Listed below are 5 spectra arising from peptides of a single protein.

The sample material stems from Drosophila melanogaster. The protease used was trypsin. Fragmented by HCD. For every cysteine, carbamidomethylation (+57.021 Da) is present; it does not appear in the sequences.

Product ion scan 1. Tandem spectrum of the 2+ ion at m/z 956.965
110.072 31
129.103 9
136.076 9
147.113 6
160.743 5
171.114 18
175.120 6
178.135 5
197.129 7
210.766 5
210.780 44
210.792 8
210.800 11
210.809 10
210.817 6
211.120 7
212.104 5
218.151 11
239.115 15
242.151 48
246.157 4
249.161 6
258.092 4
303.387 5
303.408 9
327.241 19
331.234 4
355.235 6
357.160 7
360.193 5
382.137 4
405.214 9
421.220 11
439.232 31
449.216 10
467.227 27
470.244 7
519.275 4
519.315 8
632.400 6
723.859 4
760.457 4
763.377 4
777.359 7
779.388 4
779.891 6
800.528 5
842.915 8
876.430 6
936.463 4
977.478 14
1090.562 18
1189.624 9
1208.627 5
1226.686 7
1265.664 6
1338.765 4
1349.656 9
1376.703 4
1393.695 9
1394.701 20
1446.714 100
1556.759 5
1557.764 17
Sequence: LDTHPCVITVEEMAAAR
Probability correct: 90%
Peak identities: 110.072 (imm(H)), 175.120 (y1+), 246.157 (y2+), 357.160 (internal-PCV), 439.232 (a4+), 449.216 (b4-H2O+), 467.227 (b4+), 470.244 (internal-PCVI), 519.275 (y5+), 723.859 (y13++), 777.359 (y7+), 842.915 (y15++), 876.430 (y8+), 936.463 (b8+), 977.478 (y9+), 1090.562 (y10+), 1189.624 (y11+), 1349.656 (y12+), 1446.714 (y13+)

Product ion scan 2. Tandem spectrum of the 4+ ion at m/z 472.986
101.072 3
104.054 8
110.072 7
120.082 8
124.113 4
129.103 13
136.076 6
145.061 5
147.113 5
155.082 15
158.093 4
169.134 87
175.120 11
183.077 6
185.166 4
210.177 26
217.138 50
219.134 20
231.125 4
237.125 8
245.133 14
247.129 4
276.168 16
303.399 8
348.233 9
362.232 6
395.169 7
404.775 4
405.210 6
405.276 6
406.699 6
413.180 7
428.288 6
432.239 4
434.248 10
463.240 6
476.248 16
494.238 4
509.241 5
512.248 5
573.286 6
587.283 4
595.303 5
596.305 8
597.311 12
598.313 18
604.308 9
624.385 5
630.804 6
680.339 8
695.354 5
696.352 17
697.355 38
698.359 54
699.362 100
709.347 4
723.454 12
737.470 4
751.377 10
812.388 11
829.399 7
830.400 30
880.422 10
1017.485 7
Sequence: QASGSVVDKHEFQAETR
Probability correct: 99%
Peak identities: 101.072 (a1+), 110.072 (imm(H)), 120.082 (imm(F)), 158.093 (y1-NH3+), 175.120 (y1+), 183.077 (b2-NH3+), 276.168 (y2+), 405.210 (y3+), 413.180 (b5-H2O+), 476.248 (y4+), 509.241 (y8++), 512.248 (b6-H2O+), 573.286 (y9++), 587.283 (y5-NH3+), 604.308 (y5+), 630.804 (y10++), 680.339 (y11++), 751.377 (y6+), 880.422 (y7+), 1017.485 (y8+)

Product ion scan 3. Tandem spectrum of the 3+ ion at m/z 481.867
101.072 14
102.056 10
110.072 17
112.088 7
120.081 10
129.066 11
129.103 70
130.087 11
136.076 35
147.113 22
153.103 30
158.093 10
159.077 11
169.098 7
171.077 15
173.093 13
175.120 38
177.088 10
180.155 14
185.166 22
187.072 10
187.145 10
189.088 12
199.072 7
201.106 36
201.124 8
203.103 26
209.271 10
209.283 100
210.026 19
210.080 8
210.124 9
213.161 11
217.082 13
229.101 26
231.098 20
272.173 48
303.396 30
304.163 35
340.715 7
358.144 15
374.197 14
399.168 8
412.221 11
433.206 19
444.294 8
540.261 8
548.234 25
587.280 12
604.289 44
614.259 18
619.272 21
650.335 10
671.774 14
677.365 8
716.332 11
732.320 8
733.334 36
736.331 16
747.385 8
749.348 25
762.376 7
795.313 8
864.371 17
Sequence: TDCREYADEER
Probability correct: 99%
Peak identities: 102.056 (imm(E)), 112.088 (imm(R-NH3)), 136.076 (imm(Y)), 158.093 (y1-NH3+), 175.120 (y1+), 189.088 (a2+), 199.072 (b2-H2O+), 217.082 (b2+), 304.163 (y2+), 433.206 (y3+), 548.234 (y4+), 614.259 (y9++), 619.272 (y5+), 671.774 (y10++)

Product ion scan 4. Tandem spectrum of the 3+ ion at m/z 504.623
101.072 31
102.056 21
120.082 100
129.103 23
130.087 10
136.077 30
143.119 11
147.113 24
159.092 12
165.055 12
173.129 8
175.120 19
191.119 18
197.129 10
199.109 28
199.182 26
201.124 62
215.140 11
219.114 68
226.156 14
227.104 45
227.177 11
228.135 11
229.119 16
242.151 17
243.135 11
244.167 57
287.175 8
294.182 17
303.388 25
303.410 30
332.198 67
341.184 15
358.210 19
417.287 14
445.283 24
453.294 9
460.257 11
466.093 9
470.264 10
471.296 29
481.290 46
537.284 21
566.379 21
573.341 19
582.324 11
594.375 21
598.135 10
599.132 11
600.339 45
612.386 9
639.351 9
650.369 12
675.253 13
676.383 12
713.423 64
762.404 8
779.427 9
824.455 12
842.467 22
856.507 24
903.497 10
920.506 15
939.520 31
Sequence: FALLQPELEINPK
Probability correct: 99%
Peak identities: 101.072 (imm(Q)), 102.056 (imm(E)), 120.082 (imm(F)), 129.103 (y1-H2O+), 130.087 (y1-NH3+), 147.113 (y1+), 191.119 (a2+), 199.109 (internal-PE-CO), 199.182 (internal-LL-CO), 215.140 (internal-EL-CO), 219.114 (b2+), 226.156 (y2-H2O+), 227.104 (internal-PE), 227.177 (internal-LL), 228.135 (internal-IN), 242.151 (internal-LQ), 243.135 (internal-EL), 244.167 (y2+), 332.198 (b3+), 341.184 (y3-NH3+), 358.210 (y3+), 417.287 (a4+), 445.283 (b4+), 470.264 (y8++), 471.296 (y4+), 573.341 (b5+), 582.324 (y5-H2O+), 600.339 (y5+), 713.423 (y6+), 824.455 (y7-H2O+), 842.467 (y7+), 939.520 (y8+)

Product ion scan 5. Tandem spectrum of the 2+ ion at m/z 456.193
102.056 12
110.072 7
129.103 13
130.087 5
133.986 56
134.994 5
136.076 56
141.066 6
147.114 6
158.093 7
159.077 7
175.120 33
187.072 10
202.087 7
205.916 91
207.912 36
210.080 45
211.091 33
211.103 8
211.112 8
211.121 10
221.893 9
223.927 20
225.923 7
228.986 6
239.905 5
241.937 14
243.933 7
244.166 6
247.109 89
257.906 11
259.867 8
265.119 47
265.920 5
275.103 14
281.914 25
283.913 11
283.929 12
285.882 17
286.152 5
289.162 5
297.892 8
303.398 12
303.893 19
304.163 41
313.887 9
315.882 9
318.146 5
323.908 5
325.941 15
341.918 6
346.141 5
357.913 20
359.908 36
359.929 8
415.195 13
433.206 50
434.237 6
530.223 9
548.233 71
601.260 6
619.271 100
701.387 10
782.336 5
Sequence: EYADEER
Probability correct: 99%
Peak identities: 102.056 (a1+), 136.076 (imm(Y)), 158.093 (y1-NH3+), 175.120 (y1+), 265.119 (a2+), 275.103 (b2-H2O+), 286.152 (y2-H2O+), 304.163 (y2+), 346.141 (b3-H2O+), 415.195 (y3-H2O+), 433.206 (y3+), 530.223 (y4-H2O+), 548.233 (y4+), 601.260 (y5-H2O+), 619.271 (y5+), 782.336 (y6+)

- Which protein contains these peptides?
  Heat shock protein 75 kDa, mitochondrial (Trap1, A1Z6L9).

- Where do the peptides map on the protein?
  QASGSVVDKHEFQAETR (57-73), TDCREYADEER (247-257), EYADEER (251-257), LDTHPCVITVEEMAAAR (590-606), FALLQPELEINPK (622-634).

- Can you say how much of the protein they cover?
  covered=58; length=691 residues; coverage=8%